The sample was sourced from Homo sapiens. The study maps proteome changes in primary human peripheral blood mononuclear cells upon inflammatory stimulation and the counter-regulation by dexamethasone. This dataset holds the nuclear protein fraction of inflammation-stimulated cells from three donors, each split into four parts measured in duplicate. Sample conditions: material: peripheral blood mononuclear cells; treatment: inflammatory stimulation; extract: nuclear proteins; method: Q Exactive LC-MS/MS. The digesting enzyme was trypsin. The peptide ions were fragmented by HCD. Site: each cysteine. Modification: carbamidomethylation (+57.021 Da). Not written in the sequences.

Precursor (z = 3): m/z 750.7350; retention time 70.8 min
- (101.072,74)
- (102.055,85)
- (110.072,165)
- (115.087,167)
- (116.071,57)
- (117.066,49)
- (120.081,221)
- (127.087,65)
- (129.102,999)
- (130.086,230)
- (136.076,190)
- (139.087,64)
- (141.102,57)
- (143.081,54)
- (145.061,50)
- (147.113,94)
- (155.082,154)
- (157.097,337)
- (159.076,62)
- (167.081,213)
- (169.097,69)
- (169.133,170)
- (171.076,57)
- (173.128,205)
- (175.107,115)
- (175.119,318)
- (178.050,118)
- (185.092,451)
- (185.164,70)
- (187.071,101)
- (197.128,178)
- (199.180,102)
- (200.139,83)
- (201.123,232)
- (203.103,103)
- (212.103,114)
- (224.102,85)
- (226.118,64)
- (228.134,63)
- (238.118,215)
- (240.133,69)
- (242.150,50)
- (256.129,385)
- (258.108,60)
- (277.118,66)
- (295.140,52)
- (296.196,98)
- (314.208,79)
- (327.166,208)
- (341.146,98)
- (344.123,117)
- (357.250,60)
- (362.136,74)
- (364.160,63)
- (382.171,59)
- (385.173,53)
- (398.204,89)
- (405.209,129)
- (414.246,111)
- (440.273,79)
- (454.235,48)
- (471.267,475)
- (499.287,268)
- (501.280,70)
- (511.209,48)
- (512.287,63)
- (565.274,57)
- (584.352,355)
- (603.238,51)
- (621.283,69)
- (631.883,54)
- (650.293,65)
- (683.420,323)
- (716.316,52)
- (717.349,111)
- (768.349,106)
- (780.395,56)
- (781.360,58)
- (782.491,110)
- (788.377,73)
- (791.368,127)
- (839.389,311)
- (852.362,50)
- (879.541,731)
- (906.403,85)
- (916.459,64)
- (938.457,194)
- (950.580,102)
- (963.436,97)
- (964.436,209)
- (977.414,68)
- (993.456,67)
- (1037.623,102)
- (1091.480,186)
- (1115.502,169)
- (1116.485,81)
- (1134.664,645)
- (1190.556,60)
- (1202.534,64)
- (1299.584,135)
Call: SGPGTEM(+15.99)ALGAKPSAPVVLGPAAR
Match confidence: 0.99
PTMs: oxidation on M7; Elemental formula: C97H164N28O31S; Theoretical neutral mass: 2249.1838 Da; Cleavages seen: 11 of 23; Measured neutral mass: 2249.183 Da; Stretches of unproven order: S1-G2, P3-A11, P13-S14, P21-A23
Labelled peaks:
- Imm-E, 102.055
- a2, 117.066
- b2, 145.061
- y1, 175.119
- internal GPG, 212.103
- b3-H2O, 224.102
- internal GPA, 226.118
- internal PGT-H2O, 238.118
- internal PAA, 240.133
- internal ALG, 242.150
- internal PGT, 256.129
- internal PVV, 296.196
- b5-H2O, 382.171
- internal PGTE, 385.173
- y4, 414.246
- y9++, 440.273
- y5, 471.267
- y6, 584.352
- y13++, 631.883
- y7, 683.420
- y8, 782.491
- y9, 879.541
- y10, 950.580
- y12, 1134.664